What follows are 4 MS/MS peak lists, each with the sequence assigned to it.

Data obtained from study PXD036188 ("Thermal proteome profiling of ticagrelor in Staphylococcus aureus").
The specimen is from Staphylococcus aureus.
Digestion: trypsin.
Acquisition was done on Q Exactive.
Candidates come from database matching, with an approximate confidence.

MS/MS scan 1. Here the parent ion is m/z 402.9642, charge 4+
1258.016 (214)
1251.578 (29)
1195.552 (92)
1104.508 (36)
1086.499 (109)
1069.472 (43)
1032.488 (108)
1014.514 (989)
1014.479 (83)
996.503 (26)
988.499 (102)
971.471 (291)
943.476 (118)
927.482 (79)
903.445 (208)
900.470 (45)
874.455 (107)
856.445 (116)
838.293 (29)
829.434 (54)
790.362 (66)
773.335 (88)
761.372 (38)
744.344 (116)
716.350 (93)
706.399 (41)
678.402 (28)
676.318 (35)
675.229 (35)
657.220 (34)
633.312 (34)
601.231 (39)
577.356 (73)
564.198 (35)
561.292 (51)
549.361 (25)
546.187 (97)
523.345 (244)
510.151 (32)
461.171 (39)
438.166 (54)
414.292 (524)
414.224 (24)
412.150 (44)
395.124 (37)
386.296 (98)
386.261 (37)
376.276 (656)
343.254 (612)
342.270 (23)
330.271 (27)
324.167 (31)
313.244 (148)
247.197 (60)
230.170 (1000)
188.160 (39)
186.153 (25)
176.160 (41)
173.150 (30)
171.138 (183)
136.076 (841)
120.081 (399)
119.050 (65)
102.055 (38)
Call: (+229.16)-LAYEINDFK(+229.16) + a calcium ion in place of two protons (+37.947 Da) (site open)
ID confidence: 90%
Lower-ranked matches: none in contention
Peaks accounted for: {"102.055": "imm(E)", "120.081": "imm(F)", "136.076": "imm(Y)", "230.170": "whole tag", "343.254": "b1", "376.276": "y1", "386.296": "a2", "414.292": "b2", "510.151": "int(EIND(+37.95))", "523.345": "y2", "549.361": "a3", "577.356": "b3", "676.318": "y3", "678.402": "a4", "706.399": "b4", "773.335": "y4-17", "790.362": "y4", "903.445": "y5", "1014.479": "y6-18", "1032.488": "y6", "1069.472": "b7-17", "1086.499": "b7", "1195.552": "y7"}

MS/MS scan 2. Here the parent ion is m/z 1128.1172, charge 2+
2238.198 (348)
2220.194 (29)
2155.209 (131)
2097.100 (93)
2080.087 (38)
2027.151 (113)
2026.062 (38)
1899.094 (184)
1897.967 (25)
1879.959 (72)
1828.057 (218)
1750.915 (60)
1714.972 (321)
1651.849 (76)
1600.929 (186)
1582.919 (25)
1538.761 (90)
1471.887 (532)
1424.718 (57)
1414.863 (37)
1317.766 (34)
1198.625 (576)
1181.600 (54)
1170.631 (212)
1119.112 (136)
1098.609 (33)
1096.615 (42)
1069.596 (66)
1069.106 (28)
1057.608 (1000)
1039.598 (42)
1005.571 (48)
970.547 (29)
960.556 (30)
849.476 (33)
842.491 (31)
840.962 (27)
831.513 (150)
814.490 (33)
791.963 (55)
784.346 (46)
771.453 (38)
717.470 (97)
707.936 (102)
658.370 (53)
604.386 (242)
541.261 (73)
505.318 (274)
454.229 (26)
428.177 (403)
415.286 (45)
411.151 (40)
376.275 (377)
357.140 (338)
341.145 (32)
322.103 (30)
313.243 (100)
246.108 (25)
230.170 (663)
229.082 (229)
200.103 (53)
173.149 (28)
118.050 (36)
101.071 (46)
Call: (+229.16)-QQALNEGK(+100.02)PENIVEK(+229.16)
ID confidence: 90%
Lower-ranked matches: none in contention
Peaks accounted for: {"101.071": "imm(Q)", "230.170": "whole tag", "341.145": "int(PEN)", "376.275": "y1", "454.229": "int(PENI)", "505.318": "y2", "604.386": "y3", "717.470": "y4", "814.490": "y5-17", "831.513": "y5", "960.556": "y6", "1039.598": "y7-18", "1057.608": "y7", "1119.112": "precursor-18^2+", "1170.631": "a8", "1181.600": "b8-17", "1198.625": "b8", "1424.718": "b10", "1538.761": "b11", "1651.849": "b12", "1750.915": "b13", "1879.959": "b14"}

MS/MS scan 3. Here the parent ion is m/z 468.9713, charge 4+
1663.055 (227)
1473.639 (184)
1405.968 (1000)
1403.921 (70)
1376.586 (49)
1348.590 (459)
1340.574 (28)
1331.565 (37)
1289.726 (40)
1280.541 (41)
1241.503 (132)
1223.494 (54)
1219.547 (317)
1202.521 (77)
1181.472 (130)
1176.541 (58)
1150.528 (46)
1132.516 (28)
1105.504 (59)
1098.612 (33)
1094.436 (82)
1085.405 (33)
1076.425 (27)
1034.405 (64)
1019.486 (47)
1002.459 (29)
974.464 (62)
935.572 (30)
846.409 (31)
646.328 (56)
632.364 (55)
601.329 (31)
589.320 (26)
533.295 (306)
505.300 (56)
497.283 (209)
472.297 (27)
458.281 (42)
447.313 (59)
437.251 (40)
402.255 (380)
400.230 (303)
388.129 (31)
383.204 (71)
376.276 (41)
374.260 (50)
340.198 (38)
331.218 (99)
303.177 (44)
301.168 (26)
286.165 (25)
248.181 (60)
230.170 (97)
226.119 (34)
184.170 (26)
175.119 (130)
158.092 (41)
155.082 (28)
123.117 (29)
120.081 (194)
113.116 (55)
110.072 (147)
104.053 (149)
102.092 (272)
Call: (+229.16)-TAMVFGQMNEPPGAR + a calcium ion in place of two protons (+37.947 Da) (site open)
ID confidence: 90%
Lower-ranked matches: none in contention
Peaks accounted for: {"104.053": "imm(M)", "120.081": "imm(F)", "158.092": "y1-17", "175.119": "y1", "226.119": "int(PGA)", "230.170": "whole tag", "303.177": "y3", "331.218": "b1", "374.260": "a2", "383.204": "y4-17", "400.230": "y4", "402.255": "b2", "497.283": "y5", "505.300": "a3", "533.295": "b3", "632.364": "b4", "1076.425": "y10-18", "1094.436": "y10", "1223.494": "y11-18", "1241.503": "y11", "1340.574": "y12", "1348.590": "a10", "1376.586": "b10", "1473.639": "b11"}

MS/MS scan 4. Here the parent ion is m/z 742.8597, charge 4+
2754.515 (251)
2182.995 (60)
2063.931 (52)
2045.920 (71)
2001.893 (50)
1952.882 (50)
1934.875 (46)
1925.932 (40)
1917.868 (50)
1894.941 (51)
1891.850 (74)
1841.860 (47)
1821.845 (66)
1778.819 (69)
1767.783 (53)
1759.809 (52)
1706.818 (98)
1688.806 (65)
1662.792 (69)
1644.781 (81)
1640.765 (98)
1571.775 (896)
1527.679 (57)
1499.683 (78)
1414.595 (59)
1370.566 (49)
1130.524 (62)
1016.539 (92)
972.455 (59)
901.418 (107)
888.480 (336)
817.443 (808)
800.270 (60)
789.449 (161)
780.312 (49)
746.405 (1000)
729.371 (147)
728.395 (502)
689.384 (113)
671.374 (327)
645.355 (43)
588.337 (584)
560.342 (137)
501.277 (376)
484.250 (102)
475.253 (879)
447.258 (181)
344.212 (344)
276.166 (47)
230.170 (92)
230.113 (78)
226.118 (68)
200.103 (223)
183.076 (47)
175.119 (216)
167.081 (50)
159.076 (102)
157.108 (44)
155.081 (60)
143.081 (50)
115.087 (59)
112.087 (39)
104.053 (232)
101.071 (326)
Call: (+229.16)-NMITGAAQMDGGILVVSAADGPMPQTR with a calcium ion in place of two protons (+37.947 Da); the site is not settled
ID confidence: 90%
Lower-ranked matches: none in contention
Peaks accounted for: {"101.071": "imm(Q)", "104.053": "imm(M)", "112.087": "imm(R-17)", "115.087": "int(AA-28)", "143.081": "int(AA)", "155.081": "int(GP)", "157.108": "y1-18", "159.076": "int(TG)", "175.119": "y1", "200.103": "int(AQ)", "226.118": "int(PQ)", "230.113": "int(QT)", "230.170": "whole tag", "276.166": "y2", "344.212": "b1", "447.258": "a2", "475.253": "b2", "484.250": "y4-17", "501.277": "y4", "560.342": "a3", "588.337": "b3", "671.374": "b4-18", "689.384": "b4", "728.395": "b5-18", "729.371": "y6", "746.405": "b5", "789.449": "a6", "817.443": "b6", "888.480": "b7", "901.418": "y8", "972.455": "y9", "1016.539": "b8", "1130.524": "y11", "1414.595": "b12", "1499.683": "a13", "1527.679": "b13", "1640.765": "b14", "1821.845": "y18", "1925.932": "b17", "1934.875": "y19-18", "1952.882": "y19", "2063.931": "y20-17"}